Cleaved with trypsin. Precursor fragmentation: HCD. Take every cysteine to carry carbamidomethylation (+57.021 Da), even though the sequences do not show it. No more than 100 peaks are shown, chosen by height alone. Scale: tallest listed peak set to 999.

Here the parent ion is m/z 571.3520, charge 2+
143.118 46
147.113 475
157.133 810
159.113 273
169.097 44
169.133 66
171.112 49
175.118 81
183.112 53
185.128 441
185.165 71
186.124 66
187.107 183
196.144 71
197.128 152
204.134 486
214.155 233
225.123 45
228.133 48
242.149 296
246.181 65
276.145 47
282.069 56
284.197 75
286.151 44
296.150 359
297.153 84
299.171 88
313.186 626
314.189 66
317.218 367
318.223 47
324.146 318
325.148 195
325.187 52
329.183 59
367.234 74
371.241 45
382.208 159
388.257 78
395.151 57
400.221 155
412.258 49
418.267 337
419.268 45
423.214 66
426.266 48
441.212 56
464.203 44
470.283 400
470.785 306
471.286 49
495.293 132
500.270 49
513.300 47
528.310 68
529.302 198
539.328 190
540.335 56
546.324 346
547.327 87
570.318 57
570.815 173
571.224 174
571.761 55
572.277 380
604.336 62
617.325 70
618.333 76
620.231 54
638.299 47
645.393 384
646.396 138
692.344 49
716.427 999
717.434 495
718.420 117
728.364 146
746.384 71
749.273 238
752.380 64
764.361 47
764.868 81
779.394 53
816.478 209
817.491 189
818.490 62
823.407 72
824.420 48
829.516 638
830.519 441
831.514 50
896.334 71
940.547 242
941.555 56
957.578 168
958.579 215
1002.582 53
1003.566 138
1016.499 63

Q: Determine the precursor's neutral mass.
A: Neutral mass = 2 × (m/z − 1.00728) = 1140.689 Da.

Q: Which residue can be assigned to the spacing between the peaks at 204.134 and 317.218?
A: The residue matching the gap of 113.084 is leucine or isoleucine (L/I), residue mass 113.084.

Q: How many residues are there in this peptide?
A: Residues: 11.

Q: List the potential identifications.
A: ALQIAVQTLGK
Est. probability: 99%

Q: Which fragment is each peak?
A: 143.118 int. AV-CO, 147.113 y1, 157.133 a2, 171.112 int. AV, 185.128 b2, 186.124 y2-H2O, 187.107 y2-NH3, 204.134 y2, 214.155 int. LQ-CO, 228.133 int. VQ, 242.149 int. LQ, 284.197 int. IAV, 299.171 int. AVQ, 313.186 b3, 314.189 b3 isotope, 317.218 y3, 318.223 y3 isotope, 329.183 int. VQT, 400.221 int. AVQT, 412.258 int. QIAV, 418.267 y4, 419.268 y4 isotope, 426.266 b4, 470.283 y9-H2O 2+, 470.785 y9-H2O 2+ isotope, 471.286 y9-H2O 2+ 2nd isotope, 528.310 y5-H2O, 529.302 y5-NH3, 546.324 y5, 547.327 y5 isotope, 645.393 y6, 646.396 y6 isotope, 716.427 y7, 717.434 y7 isotope, 829.516 y8, 830.519 y8 isotope, 831.514 y8 2nd isotope, 940.547 y9-NH3, 941.555 y9-NH3 isotope, 957.578 y9
Apparently also in the isolation window: HWVITDALGK [z=2] - 324.146 b2, 388.257 y4, 423.214 b3, 816.478 y8, 823.407 b7